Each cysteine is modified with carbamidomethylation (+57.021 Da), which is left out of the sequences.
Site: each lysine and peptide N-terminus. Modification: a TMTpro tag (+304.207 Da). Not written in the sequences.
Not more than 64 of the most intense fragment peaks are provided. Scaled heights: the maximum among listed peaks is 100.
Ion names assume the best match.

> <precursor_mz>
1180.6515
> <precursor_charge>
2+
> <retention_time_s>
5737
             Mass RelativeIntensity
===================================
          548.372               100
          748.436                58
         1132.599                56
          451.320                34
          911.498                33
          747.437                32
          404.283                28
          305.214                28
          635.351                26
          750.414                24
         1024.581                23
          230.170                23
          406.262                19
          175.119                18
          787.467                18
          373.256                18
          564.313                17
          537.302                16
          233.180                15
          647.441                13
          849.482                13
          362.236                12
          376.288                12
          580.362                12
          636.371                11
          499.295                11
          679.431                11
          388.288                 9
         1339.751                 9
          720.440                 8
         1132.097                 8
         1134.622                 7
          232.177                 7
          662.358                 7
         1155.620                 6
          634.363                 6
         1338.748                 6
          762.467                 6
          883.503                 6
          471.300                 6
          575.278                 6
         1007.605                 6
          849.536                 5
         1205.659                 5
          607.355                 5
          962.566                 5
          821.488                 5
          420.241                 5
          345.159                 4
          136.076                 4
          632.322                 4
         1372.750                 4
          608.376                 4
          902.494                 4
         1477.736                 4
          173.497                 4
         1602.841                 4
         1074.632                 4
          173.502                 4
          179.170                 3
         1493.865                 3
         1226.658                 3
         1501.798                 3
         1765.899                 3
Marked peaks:
548.372	y(2)
748.436	b(4)
451.320	y(1)
911.498	b(5)
404.283	b(1)
305.214	cleaved tag
635.351	b(3)
1024.581	b(6)
564.313	b(2)
647.441	y(3)
376.288	a(1)
720.440	a(4)
1134.622	y(8)
1155.620	b(7)
762.467	y(4)
883.503	a(5)
1205.659	y(9)
607.355	a(3)
345.159	internal CAL
136.076	imm. Y
1226.658	b(8)
Potential peptides:
1) VCALYIMAGTVDDVPK, probability 0.90
PTMs: only the fixed ones
Formula: C93[13C]14H176N20[15N]4O30S2
Share of listed intensity explained: 49%
Backbone bonds with an ion: 12 of 15
Stretches of unproven order: G9-D12
Apparently also in the isolation window: TMVNVLGDAFGTGIVEK, charge 2, m/z 1180.16; its peaks: b(2) 537.302, y(2) 580.362, b(3) 636.371, y(3) 679.431, b(4) 750.414, b(5) 849.482, y(5) 849.536, b(6) 962.566, y(7) 1007.605

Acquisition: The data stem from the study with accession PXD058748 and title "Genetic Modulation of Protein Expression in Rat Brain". Source organism: Rattus norvegicus. The sample: material: whole brain. Proteolytic enzyme: trypsin. The measurements used Orbitrap Fusion as the mass spectrometer and HCD for fragmentation.